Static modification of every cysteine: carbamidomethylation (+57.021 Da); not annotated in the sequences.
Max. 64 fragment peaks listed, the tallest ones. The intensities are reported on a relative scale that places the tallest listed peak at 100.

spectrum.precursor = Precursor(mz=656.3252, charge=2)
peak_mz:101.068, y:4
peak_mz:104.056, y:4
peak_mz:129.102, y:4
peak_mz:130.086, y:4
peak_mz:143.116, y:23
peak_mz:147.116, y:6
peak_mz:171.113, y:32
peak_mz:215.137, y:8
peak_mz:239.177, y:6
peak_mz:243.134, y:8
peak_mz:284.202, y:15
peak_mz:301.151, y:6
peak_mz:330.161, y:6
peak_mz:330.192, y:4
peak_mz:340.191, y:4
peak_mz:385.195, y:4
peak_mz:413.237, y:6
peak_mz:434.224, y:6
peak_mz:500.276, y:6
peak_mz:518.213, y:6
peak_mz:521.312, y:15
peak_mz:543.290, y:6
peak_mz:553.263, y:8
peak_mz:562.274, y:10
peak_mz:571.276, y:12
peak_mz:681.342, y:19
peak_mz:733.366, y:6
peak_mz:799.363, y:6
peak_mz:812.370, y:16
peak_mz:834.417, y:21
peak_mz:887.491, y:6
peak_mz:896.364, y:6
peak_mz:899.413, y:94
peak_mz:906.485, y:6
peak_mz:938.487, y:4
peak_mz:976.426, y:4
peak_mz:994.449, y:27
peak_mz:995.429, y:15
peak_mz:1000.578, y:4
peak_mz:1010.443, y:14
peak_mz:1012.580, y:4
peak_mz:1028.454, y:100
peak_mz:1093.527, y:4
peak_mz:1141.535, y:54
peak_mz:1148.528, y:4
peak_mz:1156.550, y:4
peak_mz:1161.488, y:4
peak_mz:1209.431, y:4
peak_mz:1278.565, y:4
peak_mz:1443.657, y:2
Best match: AVIESMCFQVK
How sure: very strong, 99%
Alternative assignments: none
Molecular formula: C57H94N14O17S2
Theoretical neutral mass: 1310.6363 Da
Bond coverage: 7 of 10
Residues whose order the peaks leave open: A1-V2, F8-V10
What each peak is:
peak_mz:101.068, y:4, annotation:n/a
peak_mz:104.056, y:4, annotation:M immonium
peak_mz:129.102, y:4, annotation:y1-H2O
peak_mz:130.086, y:4, annotation:y1-NH3
peak_mz:143.116, y:23, annotation:a2
peak_mz:147.116, y:6, annotation:y1
peak_mz:171.113, y:32, annotation:b2
peak_mz:215.137, y:8, annotation:int(IE-CO)
peak_mz:239.177, y:6, annotation:n/a
peak_mz:243.134, y:8, annotation:int(IE)
peak_mz:284.202, y:15, annotation:b3
peak_mz:301.151, y:6, annotation:n/a
peak_mz:330.161, y:6, annotation:n/a
peak_mz:330.192, y:4, annotation:n/a
peak_mz:340.191, y:4, annotation:n/a
peak_mz:385.195, y:4, annotation:n/a
peak_mz:413.237, y:6, annotation:b4
peak_mz:434.224, y:6, annotation:n/a
peak_mz:500.276, y:6, annotation:b5
peak_mz:518.213, y:6, annotation:n/a
peak_mz:521.312, y:15, annotation:y4
peak_mz:543.290, y:6, annotation:n/a
peak_mz:553.263, y:8, annotation:n/a
peak_mz:562.274, y:10, annotation:y9-H2O 2+
peak_mz:571.276, y:12, annotation:y9 2+
peak_mz:681.342, y:19, annotation:y5
peak_mz:733.366, y:6, annotation:n/a
peak_mz:799.363, y:6, annotation:n/a
peak_mz:812.370, y:16, annotation:y6
peak_mz:834.417, y:21, annotation:n/a
peak_mz:887.491, y:6, annotation:n/a
peak_mz:896.364, y:6, annotation:n/a
peak_mz:899.413, y:94, annotation:y7
peak_mz:906.485, y:6, annotation:n/a
peak_mz:938.487, y:4, annotation:n/a
peak_mz:976.426, y:4, annotation:n/a
peak_mz:994.449, y:27, annotation:n/a
peak_mz:995.429, y:15, annotation:n/a
peak_mz:1000.578, y:4, annotation:n/a
peak_mz:1010.443, y:14, annotation:y8-H2O
peak_mz:1012.580, y:4, annotation:n/a
peak_mz:1028.454, y:100, annotation:y8
peak_mz:1093.527, y:4, annotation:n/a
peak_mz:1141.535, y:54, annotation:y9
peak_mz:1148.528, y:4, annotation:b10-NH3
peak_mz:1156.550, y:4, annotation:n/a
peak_mz:1161.488, y:4, annotation:n/a
peak_mz:1209.431, y:4, annotation:n/a
peak_mz:1278.565, y:4, annotation:n/a
peak_mz:1443.657, y:2, annotation:n/a

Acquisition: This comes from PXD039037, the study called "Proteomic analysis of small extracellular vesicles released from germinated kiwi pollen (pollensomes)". The sample comes from Actinidia chinensis. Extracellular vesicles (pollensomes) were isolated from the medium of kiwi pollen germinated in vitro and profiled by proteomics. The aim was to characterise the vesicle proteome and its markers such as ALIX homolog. The sample: material: extracellular vesicles from pollen; treatment: germinated pollen; medium: germination medium (10% sucrose, boric acid, calcium nitrate). Digested with trypsin. Source instrument: TripleTOF 6600.